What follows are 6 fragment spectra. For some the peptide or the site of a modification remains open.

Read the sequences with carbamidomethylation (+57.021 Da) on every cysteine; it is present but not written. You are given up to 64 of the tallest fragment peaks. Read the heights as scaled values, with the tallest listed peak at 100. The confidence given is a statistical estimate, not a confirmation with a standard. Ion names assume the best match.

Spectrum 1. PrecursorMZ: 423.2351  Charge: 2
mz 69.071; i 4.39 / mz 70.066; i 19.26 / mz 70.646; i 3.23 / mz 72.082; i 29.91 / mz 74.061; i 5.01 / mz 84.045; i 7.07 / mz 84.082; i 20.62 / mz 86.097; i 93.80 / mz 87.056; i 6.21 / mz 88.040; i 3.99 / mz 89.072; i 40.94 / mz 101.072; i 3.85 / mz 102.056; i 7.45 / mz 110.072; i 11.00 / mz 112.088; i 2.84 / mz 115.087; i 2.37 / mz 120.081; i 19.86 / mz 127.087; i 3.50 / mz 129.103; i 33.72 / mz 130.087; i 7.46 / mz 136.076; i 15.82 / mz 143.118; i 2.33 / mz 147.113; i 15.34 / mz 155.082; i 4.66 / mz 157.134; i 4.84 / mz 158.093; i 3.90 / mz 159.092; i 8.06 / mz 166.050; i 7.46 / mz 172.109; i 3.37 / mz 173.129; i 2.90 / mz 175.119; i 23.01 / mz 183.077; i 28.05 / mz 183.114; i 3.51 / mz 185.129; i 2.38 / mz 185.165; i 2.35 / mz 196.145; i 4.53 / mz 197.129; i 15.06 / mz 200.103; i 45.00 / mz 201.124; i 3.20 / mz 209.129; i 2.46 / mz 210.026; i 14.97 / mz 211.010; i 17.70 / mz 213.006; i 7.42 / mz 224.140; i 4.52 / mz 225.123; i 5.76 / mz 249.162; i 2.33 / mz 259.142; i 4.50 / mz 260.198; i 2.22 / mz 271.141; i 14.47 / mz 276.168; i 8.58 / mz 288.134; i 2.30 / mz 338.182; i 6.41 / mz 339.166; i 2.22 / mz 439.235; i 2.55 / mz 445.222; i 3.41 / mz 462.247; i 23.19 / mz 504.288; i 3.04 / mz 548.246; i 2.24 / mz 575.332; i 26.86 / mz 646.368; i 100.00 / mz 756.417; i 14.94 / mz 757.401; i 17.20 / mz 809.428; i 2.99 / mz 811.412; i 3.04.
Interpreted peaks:
- immonium T, 74.061
- immonium Q-NH3, 84.045
- immonium L/I, 86.097
- immonium Q, 101.072
- immonium R-NH3, 112.088
- int(AL-CO), 157.134
- y1-NH3, 158.093
- immonium W, 159.092
- a2, 172.109
- y1, 175.119
- b2-NH3, 183.077
- int(AL), 185.129
- b2, 200.103
- y2-NH3, 259.142
- b3, 271.141
- y2, 276.168
- int(WT), 288.134
- y3-NH3, 445.222
- y3, 462.247
- y4, 575.332
- y5, 646.368
- y6-H2O, 756.417
- y6-NH3, 757.401
Leading candidate: AQALWTR (confidence 80%)
Observed mass: 844.456 Da

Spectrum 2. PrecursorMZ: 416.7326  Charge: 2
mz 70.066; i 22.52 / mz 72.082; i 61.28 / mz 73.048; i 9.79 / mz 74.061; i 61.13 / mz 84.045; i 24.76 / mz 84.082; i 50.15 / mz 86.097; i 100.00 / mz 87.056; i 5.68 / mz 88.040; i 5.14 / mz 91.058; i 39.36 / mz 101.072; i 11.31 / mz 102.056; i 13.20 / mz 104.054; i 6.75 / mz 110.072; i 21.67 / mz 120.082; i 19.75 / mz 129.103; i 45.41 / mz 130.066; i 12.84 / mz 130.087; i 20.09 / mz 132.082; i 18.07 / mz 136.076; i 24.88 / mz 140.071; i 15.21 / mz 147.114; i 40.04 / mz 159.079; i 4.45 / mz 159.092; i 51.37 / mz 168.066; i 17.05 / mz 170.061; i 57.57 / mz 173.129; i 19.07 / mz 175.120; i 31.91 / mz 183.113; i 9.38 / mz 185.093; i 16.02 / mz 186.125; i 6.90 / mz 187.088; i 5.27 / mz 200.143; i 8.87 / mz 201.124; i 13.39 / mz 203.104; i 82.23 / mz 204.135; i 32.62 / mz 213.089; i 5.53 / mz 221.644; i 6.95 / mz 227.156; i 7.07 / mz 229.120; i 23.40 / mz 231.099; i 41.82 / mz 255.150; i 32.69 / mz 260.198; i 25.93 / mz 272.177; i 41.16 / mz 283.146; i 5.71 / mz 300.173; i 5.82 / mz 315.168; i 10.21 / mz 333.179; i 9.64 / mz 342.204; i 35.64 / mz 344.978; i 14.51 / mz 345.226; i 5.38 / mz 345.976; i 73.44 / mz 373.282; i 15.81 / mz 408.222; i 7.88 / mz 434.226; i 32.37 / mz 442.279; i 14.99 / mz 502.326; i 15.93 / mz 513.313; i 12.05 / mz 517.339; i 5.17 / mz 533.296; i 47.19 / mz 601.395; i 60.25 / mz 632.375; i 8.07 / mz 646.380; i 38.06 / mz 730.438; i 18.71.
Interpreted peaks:
- immonium V, 72.082
- immonium T, 74.061
- immonium E-H2O, 84.045
- immonium K-NH3, 84.082
- immonium L/I, 86.097
- immonium E, 102.056
- y1-H2O, 129.103
- y1-NH3, 130.087
- y1, 147.114
- immonium W, 159.092
- y2-H2O, 186.125
- y2, 204.135
- a2, 272.177
- b2, 300.173
- y3-H2O, 315.168
- y3, 333.179
- prec-NH3++, 408.222
- y4, 434.226
- y5, 533.296
- y6, 646.380
Leading candidate: WLVTEGK (confidence 98%)
Mods: none
Precursor mass error: +1.9 ppm
Intensity explained: 44%
Observed mass: 831.451 Da

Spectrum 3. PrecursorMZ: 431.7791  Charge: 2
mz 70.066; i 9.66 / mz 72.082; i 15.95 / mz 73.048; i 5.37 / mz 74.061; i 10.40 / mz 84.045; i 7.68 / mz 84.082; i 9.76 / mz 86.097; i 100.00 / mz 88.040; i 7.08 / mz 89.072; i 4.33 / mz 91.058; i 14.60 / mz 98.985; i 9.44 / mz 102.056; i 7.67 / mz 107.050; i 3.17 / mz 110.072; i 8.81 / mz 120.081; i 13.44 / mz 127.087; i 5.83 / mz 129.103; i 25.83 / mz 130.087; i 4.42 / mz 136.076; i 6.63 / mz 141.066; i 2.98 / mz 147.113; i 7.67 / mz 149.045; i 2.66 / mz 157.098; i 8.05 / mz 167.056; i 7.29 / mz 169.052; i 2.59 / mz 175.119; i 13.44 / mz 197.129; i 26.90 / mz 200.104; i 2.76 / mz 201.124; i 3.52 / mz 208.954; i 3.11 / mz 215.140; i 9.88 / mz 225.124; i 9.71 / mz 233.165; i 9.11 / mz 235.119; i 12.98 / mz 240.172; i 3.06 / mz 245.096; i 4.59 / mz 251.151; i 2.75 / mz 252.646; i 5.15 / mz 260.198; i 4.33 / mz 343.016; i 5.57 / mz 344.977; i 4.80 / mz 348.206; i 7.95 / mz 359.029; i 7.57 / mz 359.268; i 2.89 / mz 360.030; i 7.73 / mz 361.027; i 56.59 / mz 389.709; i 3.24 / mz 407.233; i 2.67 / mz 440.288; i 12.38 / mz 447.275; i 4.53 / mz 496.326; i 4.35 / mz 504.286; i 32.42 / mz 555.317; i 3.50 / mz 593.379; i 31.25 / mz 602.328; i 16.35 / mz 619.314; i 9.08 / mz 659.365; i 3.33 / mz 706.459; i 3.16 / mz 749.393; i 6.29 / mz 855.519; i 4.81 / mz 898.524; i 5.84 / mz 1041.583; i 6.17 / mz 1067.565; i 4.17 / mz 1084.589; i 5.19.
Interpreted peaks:
- immonium P, 70.066
- immonium V, 72.082
- immonium K-NH3, 84.082
- immonium L/I, 86.097
- immonium H, 110.072
- a2, 129.103
- y1-NH3, 130.087
- y1, 147.113
- b2, 157.098
- b5++, 252.646
- int(IPH), 348.206
- y3, 359.268
- int(VIPH), 447.275
- y4, 496.326
- b5, 504.286
- y5, 593.379
- y6, 706.459
Leading candidate: GVIPHLVK (confidence 60%)
Observed mass: 861.544 Da

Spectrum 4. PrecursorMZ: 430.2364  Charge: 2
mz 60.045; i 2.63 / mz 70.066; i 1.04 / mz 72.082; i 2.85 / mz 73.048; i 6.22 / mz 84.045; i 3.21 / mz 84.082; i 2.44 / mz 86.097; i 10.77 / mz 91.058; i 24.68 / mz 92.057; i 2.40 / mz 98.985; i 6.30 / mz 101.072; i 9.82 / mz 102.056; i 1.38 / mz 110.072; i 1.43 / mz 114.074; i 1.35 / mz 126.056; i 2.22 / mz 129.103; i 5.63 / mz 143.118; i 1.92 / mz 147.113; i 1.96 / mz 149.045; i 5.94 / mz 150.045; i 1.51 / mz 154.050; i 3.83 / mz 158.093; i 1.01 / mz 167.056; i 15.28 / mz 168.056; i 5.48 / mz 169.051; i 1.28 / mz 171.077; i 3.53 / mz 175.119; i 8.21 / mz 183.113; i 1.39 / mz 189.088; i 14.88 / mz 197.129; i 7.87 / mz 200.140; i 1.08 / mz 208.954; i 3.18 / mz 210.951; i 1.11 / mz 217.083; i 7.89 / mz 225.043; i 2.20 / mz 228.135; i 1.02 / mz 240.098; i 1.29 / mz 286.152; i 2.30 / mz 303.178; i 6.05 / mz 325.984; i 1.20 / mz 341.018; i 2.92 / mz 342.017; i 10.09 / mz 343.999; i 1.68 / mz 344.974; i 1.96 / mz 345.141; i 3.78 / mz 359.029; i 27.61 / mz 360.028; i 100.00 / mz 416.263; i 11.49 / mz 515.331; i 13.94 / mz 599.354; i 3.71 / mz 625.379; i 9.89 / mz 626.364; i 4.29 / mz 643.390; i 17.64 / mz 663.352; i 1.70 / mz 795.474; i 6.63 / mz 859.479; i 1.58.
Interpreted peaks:
- a1, 60.045
- immonium V, 72.082
- immonium E-H2O, 84.045
- immonium L/I, 86.097
- immonium Q, 101.072
- immonium E, 102.056
- y1-NH3, 158.093
- y1, 175.119
- a2, 189.088
- b2, 217.083
- y2-NH3, 286.152
- y2, 303.178
- b3, 345.141
- y3, 416.263
- y4, 515.331
- y5-NH3, 626.364
- y5, 643.390
Leading candidate: SEQVIQR (confidence 95%)
Mods: none
Precursor mass error: +2.7 ppm
Intensity explained: 30%
Observed mass: 858.458 Da

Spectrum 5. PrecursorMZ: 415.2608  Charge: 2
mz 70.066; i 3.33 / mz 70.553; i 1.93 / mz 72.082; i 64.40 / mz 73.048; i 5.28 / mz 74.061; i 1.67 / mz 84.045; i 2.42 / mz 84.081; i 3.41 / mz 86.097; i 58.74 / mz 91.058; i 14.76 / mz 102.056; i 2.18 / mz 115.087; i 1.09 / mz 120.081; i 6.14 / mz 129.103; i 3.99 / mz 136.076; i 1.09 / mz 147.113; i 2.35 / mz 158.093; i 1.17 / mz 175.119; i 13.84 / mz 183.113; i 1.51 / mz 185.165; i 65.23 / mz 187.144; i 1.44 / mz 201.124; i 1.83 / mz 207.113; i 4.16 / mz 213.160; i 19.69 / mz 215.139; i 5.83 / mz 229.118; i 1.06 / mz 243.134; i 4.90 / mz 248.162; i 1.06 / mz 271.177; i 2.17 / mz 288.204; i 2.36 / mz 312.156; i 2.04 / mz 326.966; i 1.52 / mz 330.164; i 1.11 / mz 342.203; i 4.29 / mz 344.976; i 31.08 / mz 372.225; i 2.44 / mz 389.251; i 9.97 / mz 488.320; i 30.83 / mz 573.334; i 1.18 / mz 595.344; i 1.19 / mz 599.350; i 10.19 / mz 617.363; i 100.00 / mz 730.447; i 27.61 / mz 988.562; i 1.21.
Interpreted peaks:
- immonium V, 72.082
- immonium T, 74.061
- immonium E-H2O, 84.045
- immonium L/I, 86.097
- immonium E, 102.056
- y1-NH3, 158.093
- y1, 175.119
- int(VT-H2O), 183.113
- a2, 185.165
- int(TL-CO), 187.144
- int(VT), 201.124
- b2, 213.160
- int(TL), 215.139
- int(EV), 229.118
- int(LE), 243.134
- y2-NH3, 271.177
- y2, 288.204
- int(EVT-H2O), 312.156
- int(EVT), 330.164
- b3, 342.203
- y3-NH3, 372.225
- y3, 389.251
- y4, 488.320
- y5-H2O, 599.350
- y5, 617.363
- y6, 730.447
Leading candidate: VLEVTLR (confidence 95%)
Mods: none
Precursor mass error: +0.2 ppm
Intensity explained: 84%
Observed mass: 828.507 Da

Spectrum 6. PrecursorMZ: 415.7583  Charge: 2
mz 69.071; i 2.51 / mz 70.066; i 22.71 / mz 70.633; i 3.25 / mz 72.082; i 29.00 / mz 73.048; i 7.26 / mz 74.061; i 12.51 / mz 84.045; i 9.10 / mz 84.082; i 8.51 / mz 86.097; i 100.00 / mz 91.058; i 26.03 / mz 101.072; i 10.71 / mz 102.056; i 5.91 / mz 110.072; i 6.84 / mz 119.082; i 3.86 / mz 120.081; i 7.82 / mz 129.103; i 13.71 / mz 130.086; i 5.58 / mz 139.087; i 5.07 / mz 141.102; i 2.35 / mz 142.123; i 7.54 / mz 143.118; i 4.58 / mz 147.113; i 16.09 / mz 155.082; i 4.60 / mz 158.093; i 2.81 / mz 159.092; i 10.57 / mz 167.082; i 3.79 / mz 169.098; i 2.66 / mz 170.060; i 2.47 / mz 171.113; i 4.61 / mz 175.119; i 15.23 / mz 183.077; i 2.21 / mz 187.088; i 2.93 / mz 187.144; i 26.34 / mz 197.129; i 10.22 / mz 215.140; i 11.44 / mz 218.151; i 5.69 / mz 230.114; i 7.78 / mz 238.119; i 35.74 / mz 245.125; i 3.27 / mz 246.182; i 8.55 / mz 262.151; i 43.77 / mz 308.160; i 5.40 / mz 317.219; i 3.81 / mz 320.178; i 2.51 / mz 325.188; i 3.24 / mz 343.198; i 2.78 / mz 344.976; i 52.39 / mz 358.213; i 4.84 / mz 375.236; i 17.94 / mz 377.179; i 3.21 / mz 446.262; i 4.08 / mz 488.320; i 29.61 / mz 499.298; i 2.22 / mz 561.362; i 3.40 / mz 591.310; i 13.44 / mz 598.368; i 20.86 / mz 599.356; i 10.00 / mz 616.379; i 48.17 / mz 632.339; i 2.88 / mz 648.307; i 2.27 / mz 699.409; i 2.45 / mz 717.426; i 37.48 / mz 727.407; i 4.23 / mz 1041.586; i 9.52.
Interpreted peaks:
- immonium T, 74.061
- immonium Q-NH3, 84.045
- immonium L/I, 86.097
- immonium Q, 101.072
- y1-NH3, 158.093
- y1, 175.119
- a2, 187.144
- b2-H2O, 197.129
- b2, 215.140
- int(TQ), 230.114
- y2-NH3, 245.125
- y2, 262.151
- b3-H2O, 325.188
- b3, 343.198
- y3-NH3, 358.213
- y3, 375.236
- y4, 488.320
- y5-H2O, 598.368
- y5-NH3, 599.356
- y5, 616.379
- y6, 717.426
Leading candidate: ITQILSR (confidence 95%)
Mods: none
Precursor mass error: -0.1 ppm
Intensity explained: 53%
Taxon: Enterobacter cloacae
Observed mass: 829.502 Da

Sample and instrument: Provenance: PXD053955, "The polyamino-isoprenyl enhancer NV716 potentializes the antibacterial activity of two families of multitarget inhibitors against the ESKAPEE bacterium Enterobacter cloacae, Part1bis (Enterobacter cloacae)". Sample from Enterobacter cloacae. Experimental condition: strain: ATCC 23355; material: cell lysate; extract: streptavidin enrichment of click-labelled proteins. Digestion: trypsin. MS instrument: Q Exactive Plus. The software merged each recognised isotope cluster into one peak at charge 1.